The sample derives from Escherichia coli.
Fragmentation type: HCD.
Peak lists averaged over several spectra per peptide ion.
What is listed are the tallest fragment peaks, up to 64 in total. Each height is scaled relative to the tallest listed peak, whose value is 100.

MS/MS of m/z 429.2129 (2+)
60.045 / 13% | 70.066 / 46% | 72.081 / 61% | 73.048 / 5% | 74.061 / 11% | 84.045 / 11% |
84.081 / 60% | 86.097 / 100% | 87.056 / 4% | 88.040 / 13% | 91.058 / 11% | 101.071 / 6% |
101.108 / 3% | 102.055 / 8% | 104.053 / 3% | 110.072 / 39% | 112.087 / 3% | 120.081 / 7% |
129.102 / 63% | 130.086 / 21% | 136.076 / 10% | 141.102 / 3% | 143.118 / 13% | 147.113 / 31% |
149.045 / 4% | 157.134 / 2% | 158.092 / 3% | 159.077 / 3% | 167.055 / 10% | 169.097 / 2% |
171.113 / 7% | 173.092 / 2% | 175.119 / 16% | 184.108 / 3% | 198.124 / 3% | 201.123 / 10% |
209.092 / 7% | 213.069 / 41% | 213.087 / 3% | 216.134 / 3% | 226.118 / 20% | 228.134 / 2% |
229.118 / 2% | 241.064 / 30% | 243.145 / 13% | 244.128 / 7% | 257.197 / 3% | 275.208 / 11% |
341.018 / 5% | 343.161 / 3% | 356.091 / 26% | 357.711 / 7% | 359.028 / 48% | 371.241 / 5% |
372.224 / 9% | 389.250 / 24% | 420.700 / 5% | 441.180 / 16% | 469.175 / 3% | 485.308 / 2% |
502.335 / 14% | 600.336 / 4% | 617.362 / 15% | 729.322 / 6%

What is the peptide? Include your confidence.
C[Pyro-carbamidomethyl]PDINKK
Reliability: confident, 99%

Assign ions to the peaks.
imm P at 70.066 | imm K-NH3 at 84.081 | imm L/I at 86.097 | imm N at 87.056 | imm D at 88.040 | imm K at 101.108 | y1-H2O at 129.102 | y1-NH3 at 130.086 | y1 at 147.113 | int(DI-CO) at 201.123 | a2 at 213.069 | int(PD) at 213.087 | int(IN) at 228.134 | int(DI) at 229.118 | b2 at 241.064 | int(NK) at 243.145 | y2-H2O at 257.197 | y2 at 275.208 | int(DIN) at 343.161 | b3 at 356.091 | y6²⁺ at 357.711 | y3-H2O at 371.241 | y3-NH3 at 372.224 | y3 at 389.250 | precursor-NH3²⁺ at 420.700 | a4 at 441.180 | b4 at 469.175 | y4-NH3 at 485.308 | y4 at 502.335 | y5-NH3 at 600.336 | y5 at 617.362

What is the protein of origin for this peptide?
Uncharacterized protein YbgS (ybgS, P0AAV6), residues 100 to 106.

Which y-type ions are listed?
y1, y2, y3, y4, y5 and y6.

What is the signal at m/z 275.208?
The ion observed at m/z 275.208 is y2. It represents the last 2 residues (KK), charge 1+.

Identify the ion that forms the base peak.
m/z 86.097 corresponds to imm L/I, i.e. the immonium ion of leucine or isoleucine.